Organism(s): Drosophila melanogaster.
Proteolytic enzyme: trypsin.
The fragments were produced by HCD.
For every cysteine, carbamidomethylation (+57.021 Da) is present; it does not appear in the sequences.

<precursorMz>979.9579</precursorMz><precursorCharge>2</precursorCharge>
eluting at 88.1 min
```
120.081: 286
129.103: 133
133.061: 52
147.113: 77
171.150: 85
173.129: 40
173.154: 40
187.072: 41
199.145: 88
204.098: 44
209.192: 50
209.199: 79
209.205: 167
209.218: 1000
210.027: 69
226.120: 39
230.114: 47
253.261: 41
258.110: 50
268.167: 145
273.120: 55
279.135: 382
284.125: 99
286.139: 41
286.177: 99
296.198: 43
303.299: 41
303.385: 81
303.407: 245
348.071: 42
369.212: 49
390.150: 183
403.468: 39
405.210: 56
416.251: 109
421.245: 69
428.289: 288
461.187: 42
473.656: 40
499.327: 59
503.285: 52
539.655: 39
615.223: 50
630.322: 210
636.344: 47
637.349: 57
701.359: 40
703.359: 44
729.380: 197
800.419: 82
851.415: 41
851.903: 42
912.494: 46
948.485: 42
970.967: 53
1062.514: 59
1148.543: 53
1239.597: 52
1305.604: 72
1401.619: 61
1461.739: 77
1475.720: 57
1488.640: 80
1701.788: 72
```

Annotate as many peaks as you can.
147.113 is y1+ +K; 416.251 is y4+ +PAT; 503.285 is y5+ +S; 729.380 is y7+ +PE; 800.419 is y8+ +A; 1062.514 is y10+ +DF; 1305.604 is y12+ +NE; 1475.720 is y14+ +GL; 1701.788 is y16+ +PE; 851.415 is y16++; 258.110 is b2+ +QE; 129.103 is y1-H2O+; 230.114 is a2+; 284.125 is internal-PEG; 120.081 is imm(F)

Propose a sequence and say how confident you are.
QEPEGLNEDFAPESPATK - very high, 99%

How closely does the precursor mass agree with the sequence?
Calculated m/z: 979.9525; error: +5.5 ppm.